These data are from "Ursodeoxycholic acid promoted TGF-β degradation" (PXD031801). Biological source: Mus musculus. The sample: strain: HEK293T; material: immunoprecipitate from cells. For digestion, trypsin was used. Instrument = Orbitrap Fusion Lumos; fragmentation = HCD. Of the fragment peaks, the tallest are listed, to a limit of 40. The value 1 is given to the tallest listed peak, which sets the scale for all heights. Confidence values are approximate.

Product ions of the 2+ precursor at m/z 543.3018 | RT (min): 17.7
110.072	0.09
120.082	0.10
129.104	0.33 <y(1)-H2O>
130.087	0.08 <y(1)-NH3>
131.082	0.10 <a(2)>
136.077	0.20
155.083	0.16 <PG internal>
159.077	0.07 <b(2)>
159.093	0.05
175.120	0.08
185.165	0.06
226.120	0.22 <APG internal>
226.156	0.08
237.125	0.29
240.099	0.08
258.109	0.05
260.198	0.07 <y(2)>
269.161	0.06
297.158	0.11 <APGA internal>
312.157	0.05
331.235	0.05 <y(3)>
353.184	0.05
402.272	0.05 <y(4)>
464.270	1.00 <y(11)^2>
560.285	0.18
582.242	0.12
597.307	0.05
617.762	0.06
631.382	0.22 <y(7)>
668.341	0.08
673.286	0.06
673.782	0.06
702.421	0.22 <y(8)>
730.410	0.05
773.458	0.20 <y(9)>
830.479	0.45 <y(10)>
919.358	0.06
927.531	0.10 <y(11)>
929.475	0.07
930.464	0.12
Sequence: SAPGAASAAAALK
Estimated probability: 0.99
Formula: C46H80N14O16 | Matched intensity: 62% | Bond coverage: 8 of 12 | Source protein: Zinc finger protein 703 (Znf703, P0CL69) | Residues: 135-147 | Order not fixed by the main ion series: S1-A2, S7-A9, L12-K13